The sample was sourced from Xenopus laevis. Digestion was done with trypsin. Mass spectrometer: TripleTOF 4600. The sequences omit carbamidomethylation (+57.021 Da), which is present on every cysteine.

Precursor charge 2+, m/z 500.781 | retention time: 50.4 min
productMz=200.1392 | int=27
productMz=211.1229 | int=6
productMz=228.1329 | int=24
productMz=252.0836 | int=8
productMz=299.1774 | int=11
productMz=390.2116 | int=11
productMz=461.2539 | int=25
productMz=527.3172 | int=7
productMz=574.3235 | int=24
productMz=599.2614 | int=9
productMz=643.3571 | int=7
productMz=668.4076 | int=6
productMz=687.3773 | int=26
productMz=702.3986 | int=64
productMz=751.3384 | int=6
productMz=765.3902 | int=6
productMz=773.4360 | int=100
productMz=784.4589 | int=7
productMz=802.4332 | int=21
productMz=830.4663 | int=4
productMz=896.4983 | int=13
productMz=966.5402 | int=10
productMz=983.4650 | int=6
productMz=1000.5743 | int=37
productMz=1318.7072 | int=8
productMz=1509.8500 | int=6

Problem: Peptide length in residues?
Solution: It has 9 residues.

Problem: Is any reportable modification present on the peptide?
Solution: None to report.

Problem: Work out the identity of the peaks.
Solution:
- a2, 200.1392
- b2, 228.1329
- b3, 299.1774
- y3, 390.2116
- y4, 461.2539
- y5, 574.3235
- y6, 702.3986
- y7, 773.4360

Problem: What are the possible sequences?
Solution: NLAQLASQR
Confidence: 0.99

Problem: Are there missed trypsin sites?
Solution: None.

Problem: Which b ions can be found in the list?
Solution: b2 and b3.

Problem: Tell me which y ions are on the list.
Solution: y3, y4, y5, y6 and y7.

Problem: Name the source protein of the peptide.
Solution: Calcineurin-binding protein cabin-1 (cabin1.L, A0A1L8I0F0), residues 95 to 103; it is shared, with other genes numbering 1.